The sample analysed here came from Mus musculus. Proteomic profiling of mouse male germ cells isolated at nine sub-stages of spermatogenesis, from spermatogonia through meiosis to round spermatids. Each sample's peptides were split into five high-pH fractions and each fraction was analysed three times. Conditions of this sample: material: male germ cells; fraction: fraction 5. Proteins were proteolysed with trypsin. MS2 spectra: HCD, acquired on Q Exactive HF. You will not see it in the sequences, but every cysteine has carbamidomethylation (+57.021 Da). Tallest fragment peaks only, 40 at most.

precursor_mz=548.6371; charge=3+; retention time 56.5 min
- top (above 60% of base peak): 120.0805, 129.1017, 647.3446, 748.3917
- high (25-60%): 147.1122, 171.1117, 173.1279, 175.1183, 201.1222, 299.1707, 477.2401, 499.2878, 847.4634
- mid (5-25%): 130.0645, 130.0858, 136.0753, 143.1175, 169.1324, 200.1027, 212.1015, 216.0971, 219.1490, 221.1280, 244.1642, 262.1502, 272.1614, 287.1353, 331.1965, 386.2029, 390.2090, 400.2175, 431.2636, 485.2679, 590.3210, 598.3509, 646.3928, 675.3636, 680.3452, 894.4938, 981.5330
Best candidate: ISQAVVAQVTGISQSR
Posterior probability: 99%
Mods: none | Elemental formula: C69H122N22O24 | Precursor error: -6.5 ppm | Intensity explained: 62% | Cleavages seen: 12 of 15 | From protein: Homeobox-containing protein 1 (Hmbox1, Q8BJA3) | Location: 186-201 | Stretches of unproven order: I1-S2, Q3-A4, A7-Q8
What each peak is: 143.1175 [int AV-CO], 171.1117 [int AV], 173.1279 [a2], 175.1183 [y1], 200.1027 [int QA], 201.1222 [b2], 216.0971 [int SQ], 262.1502 [y2], 272.1614 [int TGI], 287.1353 [int SQA], 299.1707 [int QAV], 386.2029 [int SQAV], 390.2090 [y3], 400.2175 [b4], 477.2401 [y4], 499.2878 [b5], 590.3210 [y5], 598.3509 [b6], 647.3446 [y6], 748.3917 [y7], 847.4634 [y8]